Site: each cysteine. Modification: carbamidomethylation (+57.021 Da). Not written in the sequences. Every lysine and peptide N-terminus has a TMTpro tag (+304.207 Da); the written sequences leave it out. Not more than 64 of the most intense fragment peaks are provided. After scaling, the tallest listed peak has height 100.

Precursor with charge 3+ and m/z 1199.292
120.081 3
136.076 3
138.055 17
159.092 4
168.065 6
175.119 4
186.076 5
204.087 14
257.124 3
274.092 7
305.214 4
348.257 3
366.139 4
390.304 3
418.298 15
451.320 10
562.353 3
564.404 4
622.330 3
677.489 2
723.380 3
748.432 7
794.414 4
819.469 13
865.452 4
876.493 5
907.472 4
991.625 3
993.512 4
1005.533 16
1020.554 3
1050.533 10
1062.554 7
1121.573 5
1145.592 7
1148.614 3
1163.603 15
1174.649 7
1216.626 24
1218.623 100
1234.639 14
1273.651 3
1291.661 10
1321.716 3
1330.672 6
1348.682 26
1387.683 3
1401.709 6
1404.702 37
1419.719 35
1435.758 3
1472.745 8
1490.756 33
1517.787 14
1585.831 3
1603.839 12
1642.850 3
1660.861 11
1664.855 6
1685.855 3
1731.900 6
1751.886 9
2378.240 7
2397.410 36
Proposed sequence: LGSWAGEGTAGGAALGALSFLWPAGGAAATGGLGYR
Confidence: 99%
Not ruled out: n/a
Formula: C157[13C]7H248N42[15N]2O47 | Calculated mass: 3594.8544 Da | Matched intensity: 79% | Cleavages seen: 29 of 35 | Source protein: Immunity-related GTPase Q (Irgq, A0ABK0M2S5) | Residues: 640-675
Explained peaks: 120.081 [immonium F]; 136.076 [immonium Y]; 159.092 [immonium W]; 175.119 [y1]; 257.124 [internal-AGGA]; 305.214 [whole tag]; 390.304 [a1]; 418.298 [b1]; 562.353 [b3]; 622.330 [y6]; 723.380 [y7]; 748.432 [b4]; 794.414 [y8]; 819.469 [b5]; 865.452 [y9]; 876.493 [b6]; 993.512 [y11]; 1005.533 [b7]; 1050.533 [y12]; 1062.554 [b8]; 1121.573 [y13]; 1145.592 [b9-H2O]; 1163.603 [b9]; 1216.626 [b10-H2O]; 1218.623 [y14]; 1234.639 [b10]; 1273.651 [b11-H2O]; 1291.661 [b11]; 1330.672 [b12-H2O]; 1348.682 [b12]; 1387.683 [y15-NH3]; 1401.709 [b13-H2O]; 1404.702 [y15]; 1419.719 [b13]; 1472.745 [b14-H2O]; 1490.756 [b14]; 1517.787 [y16]; 1585.831 [b15-H2O]; 1603.839 [b15]; 1642.850 [b16-H2O]; 1660.861 [b16]; 1664.855 [y17]; 1731.900 [b17]; 1751.886 [y18]; 2378.240 [b22]

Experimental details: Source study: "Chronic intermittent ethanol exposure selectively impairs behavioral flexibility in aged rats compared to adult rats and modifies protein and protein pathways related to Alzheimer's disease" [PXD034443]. This sample is of Rattus norvegicus origin. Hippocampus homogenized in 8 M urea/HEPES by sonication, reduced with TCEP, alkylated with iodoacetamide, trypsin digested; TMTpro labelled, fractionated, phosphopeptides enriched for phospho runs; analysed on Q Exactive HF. Experimental condition: material: hippocampus; time: aged (70 weeks old at start); tmt mix: ethanol gavage and water gavage rats; fraction: 1. Proteins were proteolysed with trypsin. Which instrument? Q Exactive HF.